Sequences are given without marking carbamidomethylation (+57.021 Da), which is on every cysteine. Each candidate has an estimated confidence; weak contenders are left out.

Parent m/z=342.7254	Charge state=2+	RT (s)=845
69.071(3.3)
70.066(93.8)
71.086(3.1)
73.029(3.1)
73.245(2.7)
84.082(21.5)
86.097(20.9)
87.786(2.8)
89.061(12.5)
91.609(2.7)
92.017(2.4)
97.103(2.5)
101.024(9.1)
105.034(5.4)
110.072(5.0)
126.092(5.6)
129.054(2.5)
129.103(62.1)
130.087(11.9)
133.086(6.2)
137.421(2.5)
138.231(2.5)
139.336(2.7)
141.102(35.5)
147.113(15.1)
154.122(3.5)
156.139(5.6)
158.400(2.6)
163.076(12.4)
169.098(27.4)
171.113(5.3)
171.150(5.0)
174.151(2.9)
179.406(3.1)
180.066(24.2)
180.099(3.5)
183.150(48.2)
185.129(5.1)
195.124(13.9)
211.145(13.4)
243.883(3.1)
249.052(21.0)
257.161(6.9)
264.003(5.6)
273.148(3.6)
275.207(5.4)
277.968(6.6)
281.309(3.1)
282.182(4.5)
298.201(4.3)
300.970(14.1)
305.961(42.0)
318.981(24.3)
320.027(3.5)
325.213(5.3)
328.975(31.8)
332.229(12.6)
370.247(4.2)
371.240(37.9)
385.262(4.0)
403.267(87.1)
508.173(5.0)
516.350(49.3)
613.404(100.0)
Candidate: APIAGKK, 0.99
Mods: none
Chemical formula: C31H57N9O8
Mass error: +4.7 ppm
Explained intensity: 63%
Backbone bonds with an ion: 6 of 6
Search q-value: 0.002
Precursor neutral mass: 683.436 Da
Ion assignments: 613.404 y6; 70.066 imm. P; 403.267 y4; 129.103 y1-H2O; 516.350 y5; 183.150 internal PI-CO; 141.102 a2; 169.098 b2; 84.082 imm. K-NH3; 86.097 imm. L/I; 147.113 y1; 211.145 internal PI; 332.229 y3; 130.087 y1-NH3; 257.161 internal AGK; 275.207 y2; 185.129 internal IA; 282.182 b3; 370.247 internal IAGK

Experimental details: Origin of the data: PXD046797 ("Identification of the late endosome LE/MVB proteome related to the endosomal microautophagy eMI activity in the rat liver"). In terms of species, the sample is from Rattus norvegicus. The study asks which liver proteins are substrates of endosomal microautophagy versus chaperone-mediated autophagy. Cytosol, late endosomes/multivesicular bodies and CMA-active lysosomes were purified from rat liver, and Hsc70-interacting proteins were pulled down with anti-Hsc70 antibodies (isotype IgG as control) and compared across compartments. Liver subcellular fractions isolated by density gradient centrifugation; NP-40 solubilisation; co-immunoprecipitation with anti-Hsc70 or isotype IgG on protein A/G agarose; in-solution trypsin digestion; nanoLC-MS/MS on Q Exactive. Recorded for this sample: material: liver subcellular fraction; extract: co-immunoprecipitation. Protease for the digest: trypsin.